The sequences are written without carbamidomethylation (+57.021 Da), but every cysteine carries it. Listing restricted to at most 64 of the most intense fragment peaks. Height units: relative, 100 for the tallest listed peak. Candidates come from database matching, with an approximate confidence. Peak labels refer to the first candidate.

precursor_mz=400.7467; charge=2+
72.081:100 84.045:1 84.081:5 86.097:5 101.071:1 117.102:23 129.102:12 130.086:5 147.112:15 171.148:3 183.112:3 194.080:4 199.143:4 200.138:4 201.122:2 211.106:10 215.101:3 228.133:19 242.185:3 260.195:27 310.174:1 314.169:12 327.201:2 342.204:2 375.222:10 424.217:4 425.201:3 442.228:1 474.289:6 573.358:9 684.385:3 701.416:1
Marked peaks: V immonium 72.081, Q-NH3 immonium 84.045, K-NH3 immonium 84.081, L/I immonium 86.097, Q immonium 101.071, y(1)-H2O 129.102, y(1)-NH3 130.086, y(1) 147.112, VV-CO internal 171.148, VV internal 199.143, a(2) 200.138, b(2)-NH3 211.106, VD internal 215.101, b(2) 228.133, y(2)-H2O 242.185, y(2) 260.195, b(3)-NH3 310.174, VVD internal 314.169, b(3) 327.201, y(6)-H2O^2+ 342.204, y(3) 375.222, QVVD internal 442.228, y(4) 474.289, y(5) 573.358, y(6)-NH3 684.385, y(6) 701.416
Putative peptide: VQVVDLK - firm
PTMs: none
Theoretical neutral mass: 799.4804 Da
Bonds covered: 6 of 6
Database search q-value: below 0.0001
From protein: Glutamine synthetase (glnA, A0A0K2G9R8)
Residues: 15-21
Protein's organism: Nitrospira moscoviensis
Neutral mass: 799.479 Da
Order not fixed by the main ion series: none

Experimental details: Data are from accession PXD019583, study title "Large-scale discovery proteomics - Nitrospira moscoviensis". The sample material stems from Nitrospira moscoviensis. Proteins were proteolysed with trypsin. The mass spectrometer was Q Exactive.